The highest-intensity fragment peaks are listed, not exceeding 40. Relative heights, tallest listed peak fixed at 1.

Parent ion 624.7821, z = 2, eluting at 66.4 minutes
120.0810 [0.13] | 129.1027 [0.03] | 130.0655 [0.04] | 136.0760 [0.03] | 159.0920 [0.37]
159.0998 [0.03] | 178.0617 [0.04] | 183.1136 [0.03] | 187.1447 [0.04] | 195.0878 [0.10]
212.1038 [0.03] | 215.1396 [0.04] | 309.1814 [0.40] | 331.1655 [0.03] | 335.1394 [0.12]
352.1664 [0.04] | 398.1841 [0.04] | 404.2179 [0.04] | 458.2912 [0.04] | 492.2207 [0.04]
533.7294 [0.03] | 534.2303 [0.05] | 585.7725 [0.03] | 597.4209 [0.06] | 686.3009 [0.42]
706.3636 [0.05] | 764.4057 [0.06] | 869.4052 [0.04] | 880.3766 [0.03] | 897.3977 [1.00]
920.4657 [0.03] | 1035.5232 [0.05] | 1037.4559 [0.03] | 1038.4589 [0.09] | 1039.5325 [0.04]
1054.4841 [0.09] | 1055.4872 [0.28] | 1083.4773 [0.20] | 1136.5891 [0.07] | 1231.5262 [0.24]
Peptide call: GHYRGDPNWF 90%
PTMs: none; Elemental formula: C58H73N17O15; Calculated monoisotopic mass: 1247.5472 Da; Cleavages seen: 4 of 9; Protein match: Transgelin (TAGLN, Q01995); Organism: Homo sapiens; Residues whose order the peaks leave open: G1-H2, Y3-D6, P7-N8
Fragment matches:
- 120.0810: immonium F
- 136.0760: immonium Y
- 159.0920: immonium W
- 195.0878: b2
- 212.1038: int PN
- 335.1394: b6-NH3++
- 352.1664: y2
- 398.1841: int PNW
- 492.2207: int YRGD
- 533.7294: b9-NH3++
- 686.3009: b6
- 869.4052: a8
- 880.3766: b8-NH3
- 897.3977: b8
- 1037.4559: y8-NH3
- 1054.4841: y8
- 1055.4872: a9
- 1083.4773: b9

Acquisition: The sample comes from Homo sapiens. Experimental condition: material: primary tumor tissue (colon); clinical group: colorectal adenocarcinoma; extract: HLA class I peptides (W6/32 immunoprecipitation). The peptides went into the measurement without being digested by a protease. MS instrument: Orbitrap Ascend.